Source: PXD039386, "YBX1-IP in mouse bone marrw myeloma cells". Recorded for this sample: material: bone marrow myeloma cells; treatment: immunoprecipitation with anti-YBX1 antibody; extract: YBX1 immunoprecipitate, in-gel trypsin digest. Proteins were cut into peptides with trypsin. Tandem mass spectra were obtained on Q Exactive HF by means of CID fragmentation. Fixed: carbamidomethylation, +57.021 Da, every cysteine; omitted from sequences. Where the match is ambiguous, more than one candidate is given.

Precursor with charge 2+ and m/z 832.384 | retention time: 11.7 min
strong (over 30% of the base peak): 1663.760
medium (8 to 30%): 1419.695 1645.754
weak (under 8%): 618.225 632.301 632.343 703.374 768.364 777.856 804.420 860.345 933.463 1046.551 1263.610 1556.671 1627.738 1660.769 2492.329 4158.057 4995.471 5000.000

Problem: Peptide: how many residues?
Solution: Its length is 15 residues.

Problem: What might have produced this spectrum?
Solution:
1. EDGVGCLETAEEAKR | near certain

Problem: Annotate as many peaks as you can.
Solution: parent at 1663.760; y13 at 1419.695; y7 at 804.420; y9 at 1046.551; y8 at 933.463; y6 at 703.374; y11 at 1263.610; b6 at 618.225; y5 at 632.343; y11^2+ at 632.301; b8 at 860.345

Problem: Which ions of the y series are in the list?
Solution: y5, y6, y7, y8, y9, y11 and y13.

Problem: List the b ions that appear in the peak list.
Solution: b6 and b8.

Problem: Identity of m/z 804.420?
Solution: m/z 804.420 represents y7, namely the last 7 residues (TAEEAKR), charge 1+.

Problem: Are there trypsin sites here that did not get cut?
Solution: 1 skipped, after K14.